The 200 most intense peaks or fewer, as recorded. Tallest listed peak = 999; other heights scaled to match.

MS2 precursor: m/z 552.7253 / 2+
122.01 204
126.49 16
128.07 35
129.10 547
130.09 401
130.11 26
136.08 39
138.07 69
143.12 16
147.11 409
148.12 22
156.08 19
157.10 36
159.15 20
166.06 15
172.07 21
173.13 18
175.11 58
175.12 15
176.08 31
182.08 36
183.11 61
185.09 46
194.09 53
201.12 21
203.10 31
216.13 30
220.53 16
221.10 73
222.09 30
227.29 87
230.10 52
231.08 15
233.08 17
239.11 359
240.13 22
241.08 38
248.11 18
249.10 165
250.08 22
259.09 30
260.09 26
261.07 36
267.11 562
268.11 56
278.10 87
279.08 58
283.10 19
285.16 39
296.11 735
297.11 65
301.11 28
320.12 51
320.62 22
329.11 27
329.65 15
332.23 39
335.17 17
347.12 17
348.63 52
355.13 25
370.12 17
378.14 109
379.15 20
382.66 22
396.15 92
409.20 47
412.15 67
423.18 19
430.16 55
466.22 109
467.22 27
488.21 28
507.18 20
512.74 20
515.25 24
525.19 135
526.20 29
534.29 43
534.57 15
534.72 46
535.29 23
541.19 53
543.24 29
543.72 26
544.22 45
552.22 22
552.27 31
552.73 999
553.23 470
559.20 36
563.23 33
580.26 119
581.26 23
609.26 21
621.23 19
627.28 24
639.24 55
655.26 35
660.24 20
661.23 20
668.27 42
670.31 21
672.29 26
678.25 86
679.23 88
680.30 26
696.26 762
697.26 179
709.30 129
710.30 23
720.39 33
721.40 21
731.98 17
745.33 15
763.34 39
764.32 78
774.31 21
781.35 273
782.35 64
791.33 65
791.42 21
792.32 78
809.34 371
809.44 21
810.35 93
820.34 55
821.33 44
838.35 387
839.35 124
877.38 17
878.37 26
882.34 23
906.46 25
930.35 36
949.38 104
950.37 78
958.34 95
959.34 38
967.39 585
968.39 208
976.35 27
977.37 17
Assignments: y1-H2O (129.10), y1-NH3 (130.09), y1-H2O iso1 (130.11), y1 (147.11), y1 iso1 (148.12), internal-NG (172.07), a2 (239.11), internal-EE-H2O (241.08), b2-H2O (249.10), internal-EE (259.09), b2 (267.11), b2 iso1 (268.11), y2-H2O (278.10), y2-NH3 (279.08), internal-ENG-H2O (283.10), internal-NGL (285.16), y2 (296.11), y2 iso1 (297.11), internal-ENG (301.11), b5^2 (320.12), b5^2 iso1 (320.62), b6^2 (348.63), b3-H2O (378.14), b3-H2O iso1 (379.15), b3 (396.15), y3 (409.20), internal-EENG (430.16), y4 (466.22), y4 iso1 (467.22), b4-H2O (507.18), b4 (525.19), parent-H2O^2 (543.72), parent-NH3^2 (544.22), parent^2 (552.73), parent^2 iso1 (553.23), y5-NH3 (563.23), y5 (580.26), y5 iso1 (581.26), b5-H2O (621.23), b5 (639.24), a6 (668.27), b6-H2O (678.25), b6-NH3 (679.23), b6 (696.26), b6 iso1 (697.26), y6 (709.30), y6 iso1 (710.30), a7 (781.35), a7 iso1 (782.35), b7-H2O (791.33), b7-NH3 (792.32), b7 (809.34), b7 iso1 (810.35), y7-H2O (820.34), y7 (838.35), y7 iso1 (839.35), a8 (930.35), y8-H2O (949.38), y8-H2O iso1 (950.37), b8 (958.34), b8 iso1 (959.34), y8 (967.39), y8 iso1 (968.39)
Potential peptides: {"HEEENGLC[+45.9877]K": 0.99}
Monoisotopic mass: 1103.4376 Da; Mass error: -1.4 ppm; Intensity explained: 80%; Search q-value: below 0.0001; Order not shown by the fragments: none

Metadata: The sample derives from Arabidopsis thaliana. Sample details: strain: Col-0; material: seedlings, 7-day-old; extract: streptavidin pull-down of biotinylated proteins, on-bead trypsin digest. Proteins were digested with trypsin. Mass spectrometer Orbitrap Exploris 480, fragmentation HCD.